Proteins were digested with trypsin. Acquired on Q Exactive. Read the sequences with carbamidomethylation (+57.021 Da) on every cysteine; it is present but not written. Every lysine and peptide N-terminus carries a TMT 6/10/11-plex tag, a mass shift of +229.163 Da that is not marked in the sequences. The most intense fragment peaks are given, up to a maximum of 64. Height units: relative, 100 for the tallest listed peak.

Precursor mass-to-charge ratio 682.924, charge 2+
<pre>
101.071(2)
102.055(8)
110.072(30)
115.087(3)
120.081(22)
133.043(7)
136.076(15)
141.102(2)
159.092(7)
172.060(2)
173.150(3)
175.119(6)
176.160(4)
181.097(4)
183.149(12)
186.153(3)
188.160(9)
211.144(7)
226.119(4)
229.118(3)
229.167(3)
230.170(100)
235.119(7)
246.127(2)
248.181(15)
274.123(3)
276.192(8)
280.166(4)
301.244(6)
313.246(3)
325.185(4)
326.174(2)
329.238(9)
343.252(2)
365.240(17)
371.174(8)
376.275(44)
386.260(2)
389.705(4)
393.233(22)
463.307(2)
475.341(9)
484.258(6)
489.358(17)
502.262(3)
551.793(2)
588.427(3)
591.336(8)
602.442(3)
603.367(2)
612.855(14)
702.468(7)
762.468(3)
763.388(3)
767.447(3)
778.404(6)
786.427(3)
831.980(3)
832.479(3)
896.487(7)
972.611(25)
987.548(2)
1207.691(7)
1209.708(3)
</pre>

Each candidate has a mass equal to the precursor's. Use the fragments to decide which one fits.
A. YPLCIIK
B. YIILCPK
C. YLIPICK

YPLCIIK, labeled A. The number of matched b and y ions is 8 for A, 3 for B and 3 for C.

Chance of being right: 95%
Assigned peaks: imm C(cam) 133.043, imm Y 136.076, intact tag 230.170, a1 365.240, PLC internal 371.174, y1 376.275, b1 393.233, PLCI internal 484.258, y2 489.358, y3 602.442, b3 603.367, y4 762.468, b4 763.388, y6 972.611